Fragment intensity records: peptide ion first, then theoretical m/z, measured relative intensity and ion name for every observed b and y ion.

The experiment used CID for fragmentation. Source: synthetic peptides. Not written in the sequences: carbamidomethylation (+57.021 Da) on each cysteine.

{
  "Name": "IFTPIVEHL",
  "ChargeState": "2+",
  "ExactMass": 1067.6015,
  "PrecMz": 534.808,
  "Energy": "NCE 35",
  "masses": [249.1396, 261.1598, 269.1608, 305.6816, 354.2080, 362.2074, 398.2034, 404.7318, 459.2602, 469.2607, 478.2660, 497.2718, 572.3442, 610.3559, 671.4127, 707.4086, 800.4553, 808.4564, 937.5142, 955.5247],
  "heights": [6, 44, 2, 1, 3, 54, 3, 37, 3, 33, 4, 6, 1, 4, 2, 94, 1, 100, 1, 4],
  "annotation": ["y4^2+", "b2", "y2", "y5^2+", "y6^2+", "b3", "y3", "y7^2+", "b4", "b8^2+", "y8^2+", "y4", "b5", "y5", "b6", "y6", "b7", "y7", "b8", "y8"]
}

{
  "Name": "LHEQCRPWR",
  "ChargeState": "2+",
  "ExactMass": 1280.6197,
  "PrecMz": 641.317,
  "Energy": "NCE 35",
  "masses": [251.1503, 361.1983, 380.1928, 387.6950, 412.6952, 451.7243, 458.2510, 461.2216, 508.2514, 516.2456, 584.7751, 614.3521, 668.2820, 774.3828, 824.3832, 902.4413, 921.4360, 1031.4840, 1107.5153],
  "heights": [79, 2, 50, 1, 3, 97, 100, 2, 14, 56, 50, 17, 9, 8, 79, 17, 2, 23, 41],
  "annotation": ["b2", "y2", "b3", "y5^2+", "b6^2+", "y6^2+", "y3", "b7^2+", "b4", "y7^2+", "y8^2+", "y4", "b5", "y5", "b6", "y6", "b7", "y7", "b8"]
}

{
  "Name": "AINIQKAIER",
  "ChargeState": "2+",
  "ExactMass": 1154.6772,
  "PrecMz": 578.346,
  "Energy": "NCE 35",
  "masses": [175.1190, 185.1284, 299.1714, 304.1616, 308.6925, 370.2267, 412.2554, 417.2456, 429.2638, 486.2853, 488.2827, 491.2900, 540.3140, 542.8273, 616.3777, 668.4090, 739.4461, 744.4363, 852.5302, 857.5203, 971.5632, 981.5728, 1084.6473],
  "heights": [7, 9, 30, 11, 1, 1, 10, 14, 7, 100, 44, 4, 11, 26, 38, 3, 7, 62, 7, 23, 33, 15, 1],
  "annotation": ["y1", "b2", "b3", "y2", "y5^2+", "b7^2+", "b4", "y3", "y7^2+", "y8^2+", "y4", "b9^2+", "b5", "y9^2+", "y5", "b6", "b7", "y6", "b8", "y7", "y8", "b9", "y9"]
}

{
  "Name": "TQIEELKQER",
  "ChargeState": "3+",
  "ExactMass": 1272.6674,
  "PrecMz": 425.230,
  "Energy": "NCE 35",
  "masses": [152.5844, 175.1190, 216.6137, 230.1135, 280.6612, 304.1616, 337.2032, 343.1976, 401.7245, 421.7346, 432.2201, 466.2458, 472.2402, 485.7638, 522.7878, 550.2852, 560.3151, 586.8171, 601.2828, 673.3992, 714.3668, 802.4418, 842.4618, 931.4843, 970.5204],
  "heights": [1, 2, 1, 26, 1, 1, 21, 2, 3, 1, 3, 10, 1, 1, 100, 1, 1, 10, 3, 1, 1, 1, 1, 1, 1],
  "annotation": ["y2^2+", "y1", "y3^2+", "b2", "y4^2+", "y2", "y5^2+", "b3", "y6^2+", "b7^2+", "y3", "y7^2+", "b4", "b8^2+", "y8^2+", "b9^2+", "y4", "y9^2+", "b5", "y5", "b6", "y6", "b7", "y7", "b8"]
}

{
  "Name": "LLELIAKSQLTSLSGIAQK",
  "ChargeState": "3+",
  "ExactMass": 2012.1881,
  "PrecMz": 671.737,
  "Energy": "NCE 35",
  "masses": [227.1754, 230.1499, 275.1714, 302.1767, 346.2085, 356.2180, 391.2627, 402.2347, 434.7787, 452.7585, 459.2926, 469.3021, 498.8080, 509.3006, 516.3140, 555.3501, 573.3299, 582.3861, 603.3461, 605.8739, 616.8459, 649.3900, 653.4232, 680.8934, 705.9319, 716.4119, 716.4301, 749.4480, 772.9540, 777.9587, 781.5182, 803.4622, 829.4960, 834.5007, 868.5502, 870.0193, 894.0173, 904.5098, 934.0486, 950.5593, 996.6088, 1017.5939, 1109.6929, 1145.6525, 1210.7406, 1297.7726, 1410.8567, 1554.9102],
  "heights": [11, 2, 3, 1, 22, 10, 1, 5, 3, 8, 14, 15, 7, 5, 77, 21, 7, 26, 100, 38, 15, 23, 60, 8, 21, 65, 65, 64, 39, 10, 12, 40, 24, 33, 12, 24, 42, 22, 25, 6, 10, 4, 11, 1, 4, 1, 1, 1],
  "annotation": ["b2", "y4^2+", "y2", "y6^2+", "y3", "b3", "b7^2+", "y8^2+", "b8^2+", "y9^2+", "y4", "b4", "b9^2+", "y10^2+", "y5", "b10^2+", "y11^2+", "b5", "y6", "b11^2+", "y12^2+", "b12^2+", "b6", "y13^2+", "b13^2+", "y14^2+", "y7", "b14^2+", "y15^2+", "b15^2+", "b7", "y8", "y16^2+", "b16^2+", "b8", "b17^2+", "y17^2+", "y9", "b18^2+", "y18^2+", "b9", "y10", "b10", "y11", "b11", "b12", "b13", "b15"]
}

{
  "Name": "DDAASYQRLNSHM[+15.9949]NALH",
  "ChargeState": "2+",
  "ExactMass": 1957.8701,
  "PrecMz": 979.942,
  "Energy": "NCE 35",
  "masses": [302.0983, 340.1979, 373.1354, 454.1989, 454.2408, 460.1674, 470.2087, 526.7507, 567.7623, 601.2762, 604.8013, 611.2784, 623.2308, 668.8306, 679.8078, 738.3351, 750.3622, 751.2893, 753.3255, 793.8782, 810.3470, 825.3672, 829.3968, 845.8655, 864.9153, 902.4076, 907.3904, 922.4288, 939.4102, 1020.4745, 1052.4941, 1134.5175, 1208.5953, 1221.5494, 1336.6539, 1358.6084, 1499.7172, 1505.6438, 1586.7493, 1619.6866, 1657.7864, 1690.7238, 1728.8235, 1803.8079],
  "heights": [1, 1, 1, 3, 3, 1, 1, 1, 1, 5, 1, 1, 1, 1, 2, 5, 2, 1, 5, 5, 11, 7, 3, 63, 61, 100, 6, 33, 43, 8, 2, 13, 3, 8, 2, 13, 1, 4, 1, 2, 1, 3, 1, 7],
  "annotation": ["b3", "y3", "b4", "b8^2+", "y4", "b5", "y8^2+", "y9^2+", "b10^2+", "y5", "y10^2+", "b11^2+", "b6", "y11^2+", "b12^2+", "y6", "y12^2+", "b7", "b13^2+", "y13^2+", "b14^2+", "y7", "y14^2+", "b15^2+", "y15^2+", "b16^2+", "b8", "y16^2+", "y8", "b9", "y9", "b10", "y10", "b11", "y11", "b12", "y12", "b13", "y13", "b14", "y14", "b15", "y15", "b16"]
}

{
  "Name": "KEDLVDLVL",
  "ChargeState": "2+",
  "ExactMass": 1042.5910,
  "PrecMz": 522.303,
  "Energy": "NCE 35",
  "masses": [231.1703, 258.1448, 344.2544, 350.6792, 373.1718, 407.2213, 456.7555, 459.2813, 486.2558, 558.3497, 585.3243, 671.4338, 700.3512, 786.4608, 813.4352, 912.5037, 915.5034],
  "heights": [7, 1, 1, 1, 1, 17, 100, 11, 3, 1, 22, 1, 5, 1, 43, 45, 1],
  "annotation": ["y2", "b2", "y3", "b6^2+", "b3", "b7^2+", "b8^2+", "y4", "b4", "y5", "b5", "y6", "b6", "y7", "b7", "b8", "y8"]
}

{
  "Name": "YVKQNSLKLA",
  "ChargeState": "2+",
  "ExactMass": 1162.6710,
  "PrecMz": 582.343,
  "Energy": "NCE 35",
  "masses": [203.1390, 263.1390, 266.1787, 317.1714, 323.2001, 331.2340, 360.6874, 387.2294, 391.2340, 417.2294, 444.3181, 451.2769, 481.2769, 500.8111, 519.2925, 531.3501, 537.8190, 633.3355, 645.3930, 720.3675, 773.4516, 833.4516, 901.5466, 961.5466, 1000.6149, 1074.6306],
  "heights": [6, 10, 1, 1, 1, 9, 1, 1, 2, 1, 3, 39, 16, 7, 7, 3, 100, 3, 7, 3, 10, 25, 23, 18, 1, 1],
  "annotation": ["y2", "b2", "y5^2+", "b5^2+", "y6^2+", "y3", "b6^2+", "y7^2+", "b3", "b7^2+", "y4", "y8^2+", "b8^2+", "y9^2+", "b4", "y5", "b9^2+", "b5", "y6", "b6", "y7", "b7", "y8", "b8", "y9", "b9"]
}

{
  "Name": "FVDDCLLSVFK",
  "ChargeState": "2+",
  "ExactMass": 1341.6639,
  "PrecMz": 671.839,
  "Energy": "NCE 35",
  "masses": [247.1441, 294.1812, 297.1865, 362.1711, 393.2496, 433.7439, 477.1980, 480.2816, 491.2573, 548.7708, 593.3657, 598.3050, 637.2286, 706.4498, 750.3127, 863.3968, 866.4804, 950.4288, 981.5074, 1049.4972, 1096.5343, 1195.6028, 1196.5657],
  "heights": [14, 11, 1, 5, 6, 1, 6, 43, 1, 2, 15, 4, 3, 8, 6, 18, 14, 4, 14, 3, 100, 3, 4],
  "annotation": ["b2", "y2", "y5^2+", "b3", "y3", "y7^2+", "b4", "y4", "y8^2+", "y9^2+", "y5", "y10^2+", "b5", "y6", "b6", "b7", "y7", "b8", "y8", "b9", "y9", "y10", "b10"]
}

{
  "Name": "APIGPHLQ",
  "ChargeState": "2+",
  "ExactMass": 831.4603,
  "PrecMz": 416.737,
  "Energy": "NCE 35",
  "masses": [147.0764, 169.0972, 260.1605, 276.1505, 282.1812, 287.1608, 332.6925, 339.2027, 343.7029, 381.2189, 397.2194, 436.2554, 494.2722, 551.2936, 573.3143, 664.3777, 686.3984, 761.4304],
  "heights": [3, 20, 5, 1, 14, 2, 24, 8, 9, 100, 3, 1, 15, 64, 13, 49, 13, 3],
  "annotation": ["y1", "b2", "y2", "y5^2+", "b3", "b6^2+", "y6^2+", "b4", "b7^2+", "y7^2+", "y3", "b5", "y4", "y5", "b6", "y6", "b7", "y7"]
}

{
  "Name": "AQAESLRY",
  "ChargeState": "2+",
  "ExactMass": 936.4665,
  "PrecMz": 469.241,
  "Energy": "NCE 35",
  "masses": [136.0737, 182.0812, 200.1030, 271.1401, 334.1741, 338.1823, 369.6927, 378.7036, 400.1827, 433.7220, 451.2664, 487.2147, 538.2984, 600.2988, 667.3409, 738.3781, 756.3999],
  "heights": [1, 7, 35, 12, 1, 6, 4, 14, 7, 5, 17, 2, 16, 2, 24, 100, 13],
  "annotation": ["immonium Y", "y1", "b2", "b3", "y5^2+", "y2", "y6^2+", "b7^2+", "b4", "y7^2+", "y3", "b5", "y4", "b6", "y5", "y6", "b7"]
}

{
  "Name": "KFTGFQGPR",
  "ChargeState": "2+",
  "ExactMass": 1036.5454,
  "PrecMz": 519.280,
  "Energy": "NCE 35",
  "masses": [175.1190, 229.1295, 272.1717, 276.1707, 291.1577, 302.6637, 329.1932, 331.1745, 355.1870, 377.2183, 381.6983, 383.6978, 432.2242, 434.2398, 455.2325, 457.2518, 581.3082, 604.3202, 661.3416, 709.3668, 762.3893, 766.3882, 863.4410, 909.4577],
  "heights": [1, 1, 1, 13, 1, 1, 8, 1, 1, 3, 1, 1, 1, 2, 3, 5, 3, 7, 28, 4, 95, 2, 1, 100],
  "annotation": ["y1", "y4^2+", "y2", "b2", "b5^2+", "y5^2+", "y3", "y6^2+", "b6^2+", "b3", "y7^2+", "b7^2+", "b8^2+", "b4", "y8^2+", "y4", "b5", "y5", "y6", "b6", "y7", "b7", "b8", "y8"]
}

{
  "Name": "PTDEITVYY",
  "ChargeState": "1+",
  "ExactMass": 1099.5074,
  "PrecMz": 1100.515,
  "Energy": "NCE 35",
  "masses": [314.1347, 345.1445, 443.1772, 444.2129, 545.2606, 556.2613, 657.3090, 658.3447, 756.3774, 787.3873, 902.4142, 919.4407, 1003.4619],
  "heights": [8, 1, 62, 2, 2, 75, 28, 3, 80, 1, 4, 100, 1],
  "annotation": ["b3", "y2", "b4", "y3", "y4", "b5", "b6", "y5", "b7", "y6", "y7", "b8", "y8"]
}

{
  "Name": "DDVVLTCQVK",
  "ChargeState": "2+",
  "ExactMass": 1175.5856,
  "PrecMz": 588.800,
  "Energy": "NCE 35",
  "masses": [231.0612, 246.1812, 318.1627, 330.1296, 374.2398, 424.2390, 429.1980, 473.7731, 531.2866, 534.2704, 542.2820, 635.3181, 643.3297, 748.4022, 803.3604, 847.4706, 931.4189, 946.5390, 1030.4874, 1061.5659],
  "heights": [3, 2, 1, 42, 4, 2, 49, 12, 4, 31, 40, 62, 18, 100, 3, 55, 4, 5, 33, 1],
  "annotation": ["b2", "y2", "y5^2+", "b3", "y3", "y7^2+", "b4", "y8^2+", "y9^2+", "y4", "b5", "y5", "b6", "y6", "b7", "y7", "b8", "y8", "b9", "y9"]
}